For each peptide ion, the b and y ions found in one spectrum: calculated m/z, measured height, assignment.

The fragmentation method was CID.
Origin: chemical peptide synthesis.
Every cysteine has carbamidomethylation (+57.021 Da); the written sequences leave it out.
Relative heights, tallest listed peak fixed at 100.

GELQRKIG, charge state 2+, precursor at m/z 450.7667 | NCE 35
187.071|7 (b2)
189.123|6 (y2)
292.661|2 (b5++)
300.155|3 (b3)
301.193|2 (y5++)
317.218|3 (y3)
356.709|5 (b6++)
357.735|58 (y6++)
413.251|100 (b7++)
422.256|5 (y7++)
428.214|1 (b4)
473.319|7 (y4)
584.315|7 (b5)
601.378|13 (y5)
712.410|24 (b6)
714.462|9 (y6)

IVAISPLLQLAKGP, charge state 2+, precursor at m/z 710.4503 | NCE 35
213.160|6 (b2)
284.197|16 (b3)
301.187|10 (y3)
372.224|4 (y4)
397.281|14 (b4)
468.797|12 (y9++)
484.313|15 (b5)
485.308|8 (y5)
512.313|10 (y10++)
568.856|3 (y11++)
581.366|2 (b6)
604.374|34 (y12++)
613.367|11 (y6)
652.919|3 (b13++)
653.908|4 (y13++)
694.450|6 (b7)
726.451|5 (y7)
807.534|5 (b8)
839.535|4 (y8)
935.592|6 (b9)
936.588|100 (y9)
1023.620|95 (y10)
1048.677|3 (b10)
1119.714|13 (b11)
1136.704|14 (y11)
1207.741|22 (y12)

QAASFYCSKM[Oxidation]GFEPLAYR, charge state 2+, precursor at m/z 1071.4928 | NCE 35
338.182|4 (y2)
409.219|11 (y3)
614.313|4 (y10++)
619.356|100 (y5)
668.304|7 (b6)
737.844|11 (y12++)
748.399|33 (y6)
762.318|4 (b13++)
819.376|11 (y13++)
828.334|7 (b7)
892.910|15 (y14++)
895.467|15 (y7)
902.905|4 (b16++)
936.426|22 (y15++)
952.489|59 (y8)
971.945|22 (y16++)
984.437|4 (b17++)
1007.464|37 (y17++)
1043.462|11 (b9)
1099.524|33 (y9)
1227.619|15 (y10)
1314.651|26 (y11)
1394.587|11 (b12)
1474.682|26 (y12)
1523.629|22 (b13)
1637.745|11 (y13)
1967.867|7 (b17)

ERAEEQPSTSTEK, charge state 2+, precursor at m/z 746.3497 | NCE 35
276.155|8 (y2)
286.151|9 (b2)
357.188|5 (b3)
372.170|1 (b6++)
377.203|15 (y3)
420.696|4 (b7++)
464.235|24 (y4)
486.231|33 (b4)
503.738|1 (y9++)
514.736|3 (b9++)
558.252|1 (b10++)
565.283|20 (y5)
568.259|2 (y10++)
603.778|8 (y11++)
615.273|79 (b5)
652.315|8 (y6)
673.297|9 (b12++)
681.828|100 (y12++)
749.368|5 (y7)
840.385|8 (b7)
877.426|18 (y8)
927.417|19 (b8)
1006.469|22 (y9)
1028.464|28 (b9)
1115.496|15 (b10)
1135.511|5 (y10)
1206.548|18 (y11)
1216.544|22 (b11)
1345.587|49 (b12)
1362.650|2 (y12)

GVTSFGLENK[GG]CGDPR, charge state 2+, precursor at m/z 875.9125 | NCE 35
272.172|74 (y2)
387.199|2 (y3)
444.220|4 (y4)
492.245|2 (b5)
545.241|2 (y8++)
549.267|1 (b6)
604.251|14 (y5)
630.294|3 (y10++)
662.351|3 (b7)
703.828|9 (y11++)
747.344|10 (y12++)
788.857|3 (b14++)
791.393|5 (b8)
797.868|10 (y13++)
846.389|9 (y6)
847.402|5 (y14++)
905.436|2 (b9)
960.432|22 (y7)
1089.474|21 (y8)
1147.574|11 (b10)
1202.558|7 (y9)
1259.580|24 (y10)
1307.605|7 (b11)
1364.626|3 (b12)
1406.648|4 (y11)
1479.653|100 (b13)
1493.680|1 (y12)

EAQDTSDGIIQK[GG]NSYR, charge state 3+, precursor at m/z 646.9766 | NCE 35
329.146|2 (b3)
338.182|3 (y2)
391.201|14 (y5++)
425.214|4 (y3)
444.173|1 (b4)
455.230|14 (y6++)
511.773|43 (y7++)
539.257|7 (y4)
568.315|5 (y8++)
596.825|15 (y9++)
632.252|2 (b6)
654.339|6 (y10++)
697.855|100 (y11++)
748.379|44 (y12++)
757.858|1 (b13++)
781.395|3 (y5)
805.892|46 (y13++)
869.921|15 (y14++)
882.905|1 (b15++)
905.440|1 (y15++)
909.454|4 (y6)
917.385|2 (b9)
1022.538|1 (y7)

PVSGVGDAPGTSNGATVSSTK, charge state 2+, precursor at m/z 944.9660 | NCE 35
335.193|1 (y3)
341.182|2 (b4)
422.225|7 (y4)
440.250|5 (b5)
497.272|4 (b6)
521.293|3 (y5)
603.802|4 (y13++)
612.299|16 (b7)
622.341|5 (y6)
639.320|2 (y14++)
683.336|16 (b8)
693.378|1 (y7)
725.344|2 (y16++)
750.399|4 (y8)
803.389|3 (y18++)
837.410|5 (b10)
846.905|10 (y19++)
864.442|5 (y9)
896.440|1 (y20++)
951.474|4 (y10)
1025.490|1 (b12)
1052.522|3 (y11)
1109.543|5 (y12)
1139.533|1 (b13)
1206.596|100 (y13)
1267.591|2 (b15)
1277.633|32 (y14)
1368.639|1 (b16)
1392.660|6 (y15)
1449.682|25 (y16)
1467.707|3 (b17)
1548.750|2 (y17)
1605.771|2 (y18)
1692.803|2 (y19)

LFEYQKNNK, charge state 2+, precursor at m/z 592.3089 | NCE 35
261.156|33 (y2)
375.199|18 (y3)
390.202|19 (b3)
397.711|9 (y6++)
462.235|45 (b7++)
503.294|21 (y4)
519.256|6 (b8++)
535.767|100 (y8++)
553.266|18 (b4)
631.352|14 (y5)
681.324|13 (b5)
794.416|71 (y6)
809.419|9 (b6)
923.462|63 (b7)
1037.505|13 (b8)
1070.526|4 (y8)

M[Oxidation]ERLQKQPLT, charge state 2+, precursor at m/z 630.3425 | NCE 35
233.150|4 (y2)
330.202|38 (y3)
401.716|5 (b6++)
433.186|4 (b3)
458.261|10 (y4)
465.745|10 (b7++)
492.303|8 (y8++)
514.271|8 (b8++)
546.270|6 (b4)
556.825|18 (y9++)
570.813|68 (b9++)
586.356|5 (y5)
674.329|30 (b5)
802.424|30 (b6)
930.483|100 (b7)

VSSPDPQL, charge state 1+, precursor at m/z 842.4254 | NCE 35
357.213|83 (y3)
472.240|4 (y4)
486.219|5 (b5)
569.293|100 (y5)
583.272|1 (b6)
656.325|44 (y6)
711.331|28 (b7)
743.357|2 (y7)

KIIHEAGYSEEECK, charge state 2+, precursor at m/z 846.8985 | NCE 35
242.186|1 (b2)
307.143|20 (y2)
355.270|9 (b3)
436.186|7 (y3)
456.751|3 (b8++)
492.329|23 (b4)
500.267|4 (b9++)
564.788|2 (b10++)
565.229|18 (y4)
621.372|25 (b5)
629.309|8 (b11++)
669.767|31 (y11++)
692.409|31 (b6)
693.830|12 (b12++)
694.271|11 (y5)
726.309|53 (y12++)
749.430|9 (b7)
773.846|20 (b13++)
781.303|39 (y6)
782.851|43 (y13++)
912.494|29 (b8)
944.367|17 (y7)
999.526|6 (b9)
1001.388|63 (y8)
1072.425|100 (y9)
1128.568|17 (b10)
1201.468|76 (y10)
1257.611|25 (b11)
1338.527|69 (y11)
1386.654|41 (b12)
1451.611|15 (y12)
1546.684|5 (b13)
1564.695|8 (y13)

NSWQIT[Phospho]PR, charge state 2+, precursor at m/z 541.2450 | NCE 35
175.119|10 (y1)
202.082|12 (b2)
272.172|56 (y2)
283.639|2 (y4++)
347.668|4 (y5++)
388.162|49 (b3)
440.707|61 (y6++)
453.186|100 (y3)
484.223|30 (y7++)
516.220|44 (b4)
566.270|65 (y4)
629.304|41 (b5)
694.328|56 (y5)
810.318|3 (b6)
880.408|43 (y6)
907.371|5 (b7)